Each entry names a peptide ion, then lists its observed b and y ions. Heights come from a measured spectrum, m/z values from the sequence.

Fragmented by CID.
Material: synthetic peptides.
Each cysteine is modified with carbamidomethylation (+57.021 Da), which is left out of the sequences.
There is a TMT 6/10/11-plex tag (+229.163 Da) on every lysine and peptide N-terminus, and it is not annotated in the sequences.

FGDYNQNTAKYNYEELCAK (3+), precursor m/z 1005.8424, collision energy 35
[
376.276 <9> y1;
377.239 <6> b1;
434.260 <4> b2;
447.313 <7> y2;
549.287 <55> b3;
607.344 <18> y3;
712.350 <5> b4;
720.428 <18> y4;
799.422 <36> b10²⁺;
826.393 <7> b5;
849.470 <18> y5;
880.954 <21> b11²⁺;
888.474 <17> y10²⁺;
923.992 <11> y11²⁺;
937.976 <18> b12²⁺;
954.452 <13> b6;
974.516 <14> y12²⁺;
978.513 <14> y6;
1019.507 <12> b13²⁺;
1031.538 <7> y13²⁺;
1068.495 <7> b7;
1084.028 <15> b14²⁺;
1095.567 <8> y14²⁺;
1141.576 <16> y7;
1148.550 <21> b15²⁺;
1152.588 <6> y15²⁺;
1169.542 <6> b8;
1205.092 <21> b16²⁺;
1234.120 <100> y16²⁺;
1240.580 <10> b9;
1255.619 <15> y8;
1285.107 <12> b17²⁺;
1291.634 <4> y17²⁺;
1320.626 <23> b18²⁺;
1418.682 <18> y9;
1597.838 <2> b10;
1775.940 <2> y10;
1846.977 <1> y11
]

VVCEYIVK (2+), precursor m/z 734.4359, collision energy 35
[
329.239 <67> b1;
376.276 <88> y1;
428.307 <51> b2;
475.344 <70> y2;
520.786 <1> y6²⁺;
570.320 <3> y7²⁺;
588.338 <62> b3;
717.380 <64> b4;
751.492 <57> y4;
880.444 <85> b5;
993.528 <65> b6;
1040.565 <82> y6;
1092.596 <66> b7;
1139.633 <100> y7
]

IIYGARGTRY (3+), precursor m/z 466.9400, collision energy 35
[
182.081 <7> y1;
338.182 <12> y2;
343.254 <26> b1;
362.198 <7> y6²⁺;
390.709 <10> y7²⁺;
439.230 <9> y3;
452.284 <81> b6²⁺;
456.338 <100> b2;
472.241 <7> y8²⁺;
480.795 <2> b7²⁺;
496.251 <66> y4;
528.783 <52> y9²⁺;
531.319 <25> b8²⁺;
609.369 <1> b9²⁺;
619.402 <34> b3;
676.423 <40> b4;
747.460 <10> b5;
780.411 <1> y7
]